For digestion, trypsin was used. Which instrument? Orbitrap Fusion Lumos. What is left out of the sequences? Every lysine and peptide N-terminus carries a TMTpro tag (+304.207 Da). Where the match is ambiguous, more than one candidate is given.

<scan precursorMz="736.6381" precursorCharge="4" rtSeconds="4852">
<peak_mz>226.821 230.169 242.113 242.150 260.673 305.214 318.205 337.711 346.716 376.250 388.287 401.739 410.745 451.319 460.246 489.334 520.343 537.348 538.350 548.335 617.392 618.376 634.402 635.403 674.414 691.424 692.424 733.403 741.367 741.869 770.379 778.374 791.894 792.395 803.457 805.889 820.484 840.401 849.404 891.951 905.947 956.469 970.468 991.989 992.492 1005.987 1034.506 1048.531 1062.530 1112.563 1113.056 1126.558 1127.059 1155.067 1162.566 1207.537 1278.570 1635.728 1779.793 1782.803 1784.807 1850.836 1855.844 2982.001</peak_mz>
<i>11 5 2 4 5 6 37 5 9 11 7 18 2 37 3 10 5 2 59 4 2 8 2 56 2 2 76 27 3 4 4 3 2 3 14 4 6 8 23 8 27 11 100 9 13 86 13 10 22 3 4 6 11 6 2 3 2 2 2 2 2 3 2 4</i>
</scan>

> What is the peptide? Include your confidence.
AIEDWDQYRESLEALQGPSK
ID confidence: 99%

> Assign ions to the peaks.
mz,ion
970.468,b13 2+
1005.987,b14 2+
692.424,y4
538.350,y2
635.403,y3
451.319,y1
318.205,y3 2+
733.403,b4
905.947,b12 2+
849.404,b11 2+
1062.530,b15 2+
401.739,y5-H2O 2+
803.457,y5-NH3
1034.506,b6
376.250,b1
1127.059,b16 2+ isotope
489.334,b2
346.716,y4 2+
840.401,b11-H2O 2+
618.376,b3
1126.558,b16 2+
305.214,cleaved tag
820.484,y5
1155.067,b17 2+
260.673,y2-H2O 2+
520.343,y2-H2O
337.711,y4-H2O 2+
805.889,b10 2+
242.150,int. LQ
741.869,b9 2+ isotope
741.367,b9 2+
410.745,y5 2+
242.113,int. GPS
617.392,y3-H2O
674.414,y4-H2O
1162.566,b7

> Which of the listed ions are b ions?
b1, b2, b3, b4, b6, b7, b9, b10, b11, b12, b13, b14, b15, b16 and b17.

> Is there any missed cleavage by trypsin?
1 missed, following R9.

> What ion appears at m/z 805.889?
For m/z 805.889, the assignment is b10 2+: the first 10 residues (AIEDWDQYRE), charge 2+.

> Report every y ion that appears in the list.
y1, y2, y3, y4 and y5.